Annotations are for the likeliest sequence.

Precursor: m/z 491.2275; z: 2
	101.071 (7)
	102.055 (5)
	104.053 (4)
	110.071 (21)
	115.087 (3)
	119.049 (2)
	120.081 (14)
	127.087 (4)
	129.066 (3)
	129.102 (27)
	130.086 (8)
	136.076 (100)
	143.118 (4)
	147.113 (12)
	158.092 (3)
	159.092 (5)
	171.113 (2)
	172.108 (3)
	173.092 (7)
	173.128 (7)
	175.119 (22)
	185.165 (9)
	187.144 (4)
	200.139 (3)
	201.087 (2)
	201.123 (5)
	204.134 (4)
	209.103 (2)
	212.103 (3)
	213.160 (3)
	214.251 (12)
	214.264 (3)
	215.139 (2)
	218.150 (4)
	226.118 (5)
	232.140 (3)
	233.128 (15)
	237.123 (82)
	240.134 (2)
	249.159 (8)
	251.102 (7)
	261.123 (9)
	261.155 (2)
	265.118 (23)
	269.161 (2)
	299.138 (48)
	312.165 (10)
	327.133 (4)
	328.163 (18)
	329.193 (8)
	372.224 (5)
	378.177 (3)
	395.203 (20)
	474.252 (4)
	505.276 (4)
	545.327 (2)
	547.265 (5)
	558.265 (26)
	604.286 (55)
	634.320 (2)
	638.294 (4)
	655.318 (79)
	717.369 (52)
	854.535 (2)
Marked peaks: 136.076 immonium Y; 655.318 y5; 299.138 a2; 558.265 y4; 175.119 y1; 395.203 y3; 328.163 y5++; 233.128 internal YP-CO; 261.123 internal YP; 327.133 b2; 638.294 y5-NH3; 378.177 y3-NH3; 232.140 y2; 158.092 y1-NH3
Sequence: YYPYYGR
Estimated probability: 0.98
Chemical formula: C49H60N10O12; Calculated monoisotopic mass: 980.4392 Da; Error: +1.3 ppm; Matched intensity: 43%; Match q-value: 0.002

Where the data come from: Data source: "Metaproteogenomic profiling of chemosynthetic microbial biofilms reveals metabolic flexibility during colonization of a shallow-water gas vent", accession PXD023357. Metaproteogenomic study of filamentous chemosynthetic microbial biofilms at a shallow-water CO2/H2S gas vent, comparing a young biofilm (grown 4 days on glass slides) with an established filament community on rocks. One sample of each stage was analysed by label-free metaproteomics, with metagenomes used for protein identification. The sample: organism: microbial mat metagenome (Epsilon- and Gammaproteobacteria); material: filamentous microbial biofilm; setting: shallow-water marine gas vent, about 3 m depth; extract: total protein, Laemmli buffer and urea, in-gel trypsin digest; method: label-free nanoLC-MS/MS, C18, Q Exactive HF, data-dependent acquisition. Digestion: trypsin.